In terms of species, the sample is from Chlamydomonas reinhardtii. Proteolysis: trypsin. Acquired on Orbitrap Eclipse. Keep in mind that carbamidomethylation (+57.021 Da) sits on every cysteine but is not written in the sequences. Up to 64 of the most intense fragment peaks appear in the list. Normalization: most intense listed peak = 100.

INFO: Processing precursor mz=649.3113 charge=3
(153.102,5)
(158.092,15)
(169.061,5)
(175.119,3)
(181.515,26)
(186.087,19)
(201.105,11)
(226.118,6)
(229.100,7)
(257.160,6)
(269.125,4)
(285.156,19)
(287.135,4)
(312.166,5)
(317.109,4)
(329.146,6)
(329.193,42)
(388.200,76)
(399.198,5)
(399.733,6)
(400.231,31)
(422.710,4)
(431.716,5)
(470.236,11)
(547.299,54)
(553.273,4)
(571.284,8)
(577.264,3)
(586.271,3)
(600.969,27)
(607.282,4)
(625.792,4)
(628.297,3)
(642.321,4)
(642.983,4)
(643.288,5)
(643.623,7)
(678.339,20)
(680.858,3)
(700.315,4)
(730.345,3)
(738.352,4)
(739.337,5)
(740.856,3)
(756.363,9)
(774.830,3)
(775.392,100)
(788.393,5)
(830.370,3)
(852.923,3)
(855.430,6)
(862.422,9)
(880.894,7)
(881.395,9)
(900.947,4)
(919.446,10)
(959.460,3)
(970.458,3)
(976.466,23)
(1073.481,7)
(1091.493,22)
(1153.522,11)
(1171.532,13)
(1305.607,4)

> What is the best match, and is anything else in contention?
NAVNATAGGVDGGSPMFAPGR, 99%

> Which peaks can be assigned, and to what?
m/z 158.092: a2
m/z 169.061: b2-NH3
m/z 175.119: y1
m/z 186.087: b2
m/z 201.105: internal PM-CO
m/z 226.118: internal APG
m/z 229.100: internal PM
m/z 257.160: a3
m/z 269.125: internal NAT-H2O
m/z 285.156: b3
m/z 287.135: internal NAT
m/z 312.166: y3-NH3
m/z 317.109: internal DGGS
m/z 329.146: internal GGVD
m/z 329.193: y3
m/z 388.200: y7^2
m/z 399.198: b4
m/z 400.231: y4
m/z 422.710: y8-H2O^2
m/z 431.716: y8^2
m/z 470.236: b5
m/z 547.299: y5
m/z 553.273: b6-H2O
m/z 571.284: b6
m/z 642.321: b7
m/z 678.339: y6
m/z 738.352: b9-H2O
m/z 739.337: b9-NH3
m/z 756.363: b9
m/z 775.392: y7
m/z 855.430: b10
m/z 862.422: y8
m/z 919.446: y9
m/z 970.458: b11
m/z 976.466: y10
m/z 1073.481: y11-H2O
m/z 1091.493: y11
m/z 1153.522: b14-H2O
m/z 1171.532: b14

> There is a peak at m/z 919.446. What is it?
The signal at m/z 919.446 is annotated y9: the last 9 residues (GSPMFAPGR), charge 1+.

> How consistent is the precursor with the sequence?
The calculated m/z is 649.3110, so the error is +0.4 ppm.

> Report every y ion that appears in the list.
y1, y3, y4, y5, y6, y7, y8, y9, y10 and y11.